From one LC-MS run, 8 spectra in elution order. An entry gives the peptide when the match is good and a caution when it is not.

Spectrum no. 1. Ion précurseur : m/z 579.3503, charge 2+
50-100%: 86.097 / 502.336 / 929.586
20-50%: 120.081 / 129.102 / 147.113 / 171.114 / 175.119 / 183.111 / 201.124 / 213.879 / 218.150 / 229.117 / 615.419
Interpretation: EVADKITIIR
Conf.: probable, 90%
Ions assigned: 175.12 [y1] | 502.34 [y4] | 615.42 [y5] | 929.59 [y8] | 229.12 [b2] | 201.12 [a2] | 171.11 [int VA] | 86.10 [imm. L/I]

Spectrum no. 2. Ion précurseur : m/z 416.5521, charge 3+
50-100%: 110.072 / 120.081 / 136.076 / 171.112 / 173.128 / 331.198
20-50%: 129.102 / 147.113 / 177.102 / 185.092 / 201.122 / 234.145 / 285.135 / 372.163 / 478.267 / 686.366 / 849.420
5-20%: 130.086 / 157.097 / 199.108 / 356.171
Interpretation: TPSLYAHFPSK
Conf.: confident, 99%
Ions assigned: 147.11 [y1] | 234.15 [y2] | 331.20 [y3] | 478.27 [y4] | 686.37 [y6] | 849.42 [y7] | 199.11 [b2] | 129.10 [y1-H2O] | 130.09 [y1-NH3] | 157.10 [y3-H2O²⁺] | 171.11 [a2] | 173.13 [int SL-CO] | 185.09 [int PS] | 201.12 [int SL] | 285.14 [int HF] | 356.17 [int AHF] | 110.07 [imm. H] | 120.08 [imm. F] | 136.08 [imm. Y]

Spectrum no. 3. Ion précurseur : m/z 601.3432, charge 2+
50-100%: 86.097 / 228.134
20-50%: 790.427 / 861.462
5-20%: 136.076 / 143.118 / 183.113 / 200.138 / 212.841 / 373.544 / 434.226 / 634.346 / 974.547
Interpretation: INLAGVTVSAEK
Conf.: probable, 90%
Ions assigned: 434.23 [y4] | 634.35 [y6] | 790.43 [y8] | 861.46 [y9] | 974.55 [y10] | 228.13 [b2] | 200.14 [a2] | 86.10 [imm. L/I]

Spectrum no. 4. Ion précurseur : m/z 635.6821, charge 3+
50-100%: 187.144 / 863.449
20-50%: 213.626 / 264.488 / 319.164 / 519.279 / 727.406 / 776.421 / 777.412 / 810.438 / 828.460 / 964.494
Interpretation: TINRLETITSGSISIDGK
Conf.: probable, 90%
Ions assigned: 319.16 [y3] | 519.28 [y5] | 776.42 [y8] | 863.45 [y9] | 964.49 [y10] | 727.41 [b6] | 828.46 [b7] | 810.44 [b7-H2O] | 187.14 [a2]

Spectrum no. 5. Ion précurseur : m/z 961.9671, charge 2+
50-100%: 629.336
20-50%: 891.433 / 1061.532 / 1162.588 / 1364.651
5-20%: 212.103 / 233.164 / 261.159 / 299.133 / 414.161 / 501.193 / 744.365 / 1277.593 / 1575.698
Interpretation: FLSPNSDTVAFDPAQASR
Conf.: probable, 90%
Ions assigned: 629.34 [y6] | 744.37 [y7] | 891.43 [y8] | 1061.53 [y10] | 1162.59 [y11] | 1277.59 [y12] | 1364.65 [y13] | 261.16 [b2] | 233.16 [a2] | 212.10 [int PN] | 299.13 [int SPN] | 414.16 [int PNSD]

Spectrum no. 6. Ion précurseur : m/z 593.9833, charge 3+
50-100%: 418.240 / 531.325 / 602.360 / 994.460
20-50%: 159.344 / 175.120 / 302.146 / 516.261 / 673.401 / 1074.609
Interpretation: ADGIAGHSVGEIAALVGSR
Conf.: probable, 90%
Ions assigned: 175.12 [y1] | 418.24 [y4] | 531.33 [y5] | 602.36 [y6] | 673.40 [y7] | 994.46 [b11] | 302.15 [y3-NH3]

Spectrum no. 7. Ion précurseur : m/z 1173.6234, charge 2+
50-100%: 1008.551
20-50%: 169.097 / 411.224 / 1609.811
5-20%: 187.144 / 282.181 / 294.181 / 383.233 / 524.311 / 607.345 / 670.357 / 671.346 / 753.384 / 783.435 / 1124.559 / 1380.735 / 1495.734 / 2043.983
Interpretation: TIPALELNDGNSIPQLGYGVFK
Conf.: possible, 60%
Ions assigned: 294.18 [y2] | 670.36 [y6] | 783.44 [y7] | 1008.55 [y9] | 383.23 [b4] | 607.35 [b6-H2O] | 187.14 [a2] | 169.10 [int PA] | 282.18 [int IPA] | 411.22 [int PALE] | 524.31 [int PALEL]

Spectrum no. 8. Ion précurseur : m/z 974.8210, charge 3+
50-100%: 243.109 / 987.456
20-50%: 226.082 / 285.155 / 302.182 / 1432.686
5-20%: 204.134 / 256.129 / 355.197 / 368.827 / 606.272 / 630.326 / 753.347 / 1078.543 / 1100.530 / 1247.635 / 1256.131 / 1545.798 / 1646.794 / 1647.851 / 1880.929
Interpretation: AVNQPSAVFQSFTIGQFLPHFSGEEGK
Conf.: probable, 90%
Ions assigned: 204.13 [y2] | 606.27 [y6] | 753.35 [y7] | 987.46 [y9] | 1100.53 [y10] | 1432.69 [y13] | 1545.80 [y14] | 1646.79 [y15] | 1880.93 [y17] | 1078.54 [y19²⁺] | 285.16 [b3] | 243.11 [int NQ] | 256.13 [int PSA] | 355.20 [int PSAV] | 630.33 [int PSAVFQ]

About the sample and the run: In terms of species, the sample is from Microbacterium sp. The sample: strain: Viu2A. Proteolysis was carried out with trypsin. The mass spectrometer used for acquisition was Q Exactive HF.